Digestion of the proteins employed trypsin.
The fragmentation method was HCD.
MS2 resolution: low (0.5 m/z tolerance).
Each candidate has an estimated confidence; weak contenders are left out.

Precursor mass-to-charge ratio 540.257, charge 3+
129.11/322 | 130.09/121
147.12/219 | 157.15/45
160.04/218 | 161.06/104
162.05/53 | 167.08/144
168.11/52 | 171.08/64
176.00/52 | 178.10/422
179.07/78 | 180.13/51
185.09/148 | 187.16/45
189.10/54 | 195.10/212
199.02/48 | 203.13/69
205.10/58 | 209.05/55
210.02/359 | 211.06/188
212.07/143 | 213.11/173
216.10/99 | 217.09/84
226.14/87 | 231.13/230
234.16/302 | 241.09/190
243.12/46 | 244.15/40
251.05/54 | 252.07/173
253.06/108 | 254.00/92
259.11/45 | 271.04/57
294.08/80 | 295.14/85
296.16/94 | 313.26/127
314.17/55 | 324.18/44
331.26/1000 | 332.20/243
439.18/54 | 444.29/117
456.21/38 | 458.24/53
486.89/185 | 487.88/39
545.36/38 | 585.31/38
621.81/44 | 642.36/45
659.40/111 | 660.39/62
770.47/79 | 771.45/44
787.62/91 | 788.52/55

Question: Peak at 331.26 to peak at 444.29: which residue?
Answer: A residue mass of 113.08, that of leucine or isoleucine (L/I), matches the observed gap of 113.03.

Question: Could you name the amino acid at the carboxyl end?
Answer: Lysine (K)

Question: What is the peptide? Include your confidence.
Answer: EETDDNKQNTLPSK
Probability correct: 0.99

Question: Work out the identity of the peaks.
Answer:
y3	331.26
y1-H2O	129.11
y2	234.16
a2	231.13
y1	147.12
b2-H2O	241.09
y3-H2O	313.26
y4	444.29
y6	659.40
y2-H2O	216.10
y6 13C	660.39
y6-NH3	642.36
b2	259.11
y5	545.36